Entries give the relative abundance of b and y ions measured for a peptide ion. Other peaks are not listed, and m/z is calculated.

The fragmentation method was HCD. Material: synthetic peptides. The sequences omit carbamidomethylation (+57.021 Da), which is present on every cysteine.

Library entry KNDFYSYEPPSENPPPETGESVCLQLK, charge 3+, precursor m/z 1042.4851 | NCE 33
1571.665   17 <b13>, 1554.783   21 <y14>, 1457.730   56 <y13>, 1360.678   39 <y12>, 1328.579   3 <b11>
1263.625   7 <y11>, 1144.495   7 <b9>, 1134.582   13 <y10>, 1047.442   65 <b8>, 1040.007   25 <y19²⁺>
1033.535   17 <y9>, 976.513   4 <y8>, 918.399   12 <b7>, 883.389   3 <b15²⁺>, 847.471   12 <y7>
786.336   2 <b13²⁺>, 777.895   90 <y14²⁺>, 760.439   4 <y6>, 755.336   7 <b6>, 729.369   100 <y13²⁺>
680.842   18 <y12²⁺>, 668.304   13 <b5>, 661.370   19 <y5>, 572.751   2 <b9²⁺>, 524.225   2 <b8²⁺>
505.241   4 <b4>, 501.340   7 <y4>, 388.255   8 <y3>, 358.172   6 <b3>, 260.197   15 <y2>
243.145   3 <b2>, 147.113   10 <y1>

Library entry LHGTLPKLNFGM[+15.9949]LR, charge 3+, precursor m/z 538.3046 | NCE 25
1091.603   2 <y9>, 994.550   1 <y8>, 866.455   5 <y7>, 860.535   1 <b8>, 753.371   11 <y6>
750.411   2 <y13²⁺>, 747.451   2 <b7>, 719.897   1 <b13²⁺>, 681.882   100 <y12²⁺>, 663.355   1 <b12²⁺>
653.371   4 <y11²⁺>, 639.328   8 <y5>, 619.356   1 <b6>, 602.847   4 <y10²⁺>, 561.327   1 <b10²⁺>
546.305   21 <y9²⁺>, 522.303   8 <b5>, 497.779   1 <y8²⁺>, 492.260   7 <y4>, 487.793   1 <b9²⁺>
435.238   1 <y3>, 433.731   3 <y7²⁺>, 430.771   3 <b8²⁺>, 409.219   2 <b4>, 377.189   1 <y6²⁺>
374.229   2 <b7²⁺>, 320.168   1 <y5²⁺>, 310.182   1 <b6²⁺>, 308.172   3 <b3>, 288.203   1 <y2>
251.150   41 <b2>, 175.119   1 <y1>

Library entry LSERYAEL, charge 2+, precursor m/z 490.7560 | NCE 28
867.421   92 <y7>, 849.410   100 <b7>, 780.389   41 <y6>, 720.367   51 <b6>, 651.346   8 <y5>
495.245   1 <y4>, 486.267   8 <b4>, 434.214   1 <y7²⁺>, 425.209   9 <b7²⁺>, 360.687   4 <b6²⁺>
332.182   1 <y3>, 261.145   4 <y2>, 201.123   14 <b2>, 132.102   42 <y1>

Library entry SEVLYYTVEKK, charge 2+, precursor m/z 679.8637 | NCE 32
1142.646   17 <y9>, 1043.577   43 <y8>, 930.493   60 <y7>, 767.430   36 <y6>, 636.348   2 <y10²⁺>
604.366   15 <y5>, 592.298   3 <b5>, 571.826   10 <y9²⁺>, 522.292   7 <y8²⁺>, 503.319   6 <y4>
465.750   3 <y7²⁺>, 429.234   12 <b4>, 404.250   10 <y3>, 384.219   1 <y6²⁺>, 316.150   69 <b3>
275.208   16 <y2>, 217.082   100 <b2>, 147.113   7 <y1>

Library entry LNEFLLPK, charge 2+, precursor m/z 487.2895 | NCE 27
860.488   69 <y7>, 746.445   78 <y6>, 730.413   3 <b6>, 617.402   28 <y5>, 504.245   14 <b4>
470.334   26 <y4>, 430.747   4 <y7²⁺>, 357.250   32 <y3>, 357.177   11 <b3>, 309.205   1 <y5²⁺>
244.166   100 <y2>, 228.134   43 <b2>, 147.113   8 <y1>

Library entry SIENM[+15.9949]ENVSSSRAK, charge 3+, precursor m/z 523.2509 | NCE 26
740.857   2 <y13²⁺>, 684.315   100 <y12²⁺>, 675.801   12 <b12²⁺>, 635.347   7 <y6>, 619.793   23 <y11²⁺>
562.772   4 <y10²⁺>, 548.315   3 <y5>, 489.254   2 <y9²⁺>, 330.166   2 <b3>, 318.177   1 <y6²⁺>
274.661   1 <y5²⁺>, 201.123   19 <b2>, 147.113   2 <y1>

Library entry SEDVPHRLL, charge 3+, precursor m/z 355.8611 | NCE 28
849.494   1 <y7>, 734.467   2 <y6>, 635.399   80 <y5>, 538.346   28 <y4>, 489.772   2 <y8²⁺>
425.251   4 <y7²⁺>, 401.287   11 <y3>, 367.737   5 <y6²⁺>, 332.109   2 <b3>, 318.203   100 <y5²⁺>
269.677   10 <y4²⁺>, 245.186   1 <y2>, 217.082   8 <b2>, 132.102   1 <y1>

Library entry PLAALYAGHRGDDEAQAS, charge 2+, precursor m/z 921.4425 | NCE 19
1489.667   4 <y14>, 1376.583   12 <y13>, 1337.660   16 <b13>, 1213.519   14 <y12>, 1142.482   12 <y11>
1085.461   3 <y10>, 868.921   100 <b17²⁺>, 833.403   60 <b16²⁺>, 816.374   12 <y16²⁺>, 769.373   15 <b15²⁺>
733.855   6 <b14²⁺>, 700.403   5 <b7>, 669.333   5 <b13²⁺>, 629.366   7 <b6>, 505.225   8 <y5>
466.302   8 <b5>, 353.218   7 <b4>

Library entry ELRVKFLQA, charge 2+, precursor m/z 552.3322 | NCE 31
886.551   100 <b7>, 861.531   6 <y7>, 773.467   59 <b6>, 705.429   3 <y6>, 626.398   58 <b5>
507.808   31 <b8²⁺>, 498.303   15 <b4>, 487.811   28 <y8²⁺>, 478.266   3 <y4>, 443.779   28 <b7²⁺>
431.269   2 <y7²⁺>, 399.235   17 <b3>, 387.237   17 <b6²⁺>, 331.198   9 <y3>, 243.134   3 <b2>
218.114   51 <y2>

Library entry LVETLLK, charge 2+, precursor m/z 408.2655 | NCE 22
702.440   31 <y6>, 603.371   100 <y5>, 474.329   7 <y4>, 342.202   4 <b3>, 260.197   4 <y2>
213.160   36 <b2>, 147.113   9 <y1>

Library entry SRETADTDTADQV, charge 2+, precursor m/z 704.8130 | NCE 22
1163.481   77 <b11>, 1048.454   62 <b10>, 977.417   29 <b9>, 876.369   32 <b8>, 761.342   15 <b7>
660.295   13 <b6>, 646.273   100 <b12²⁺>, 582.244   61 <b11²⁺>, 545.268   15 <b5>, 533.257   14 <y5>
524.731   16 <b10²⁺>, 489.212   11 <b9²⁺>, 432.209   12 <y4>, 361.172   26 <y3>, 246.145   43 <y2>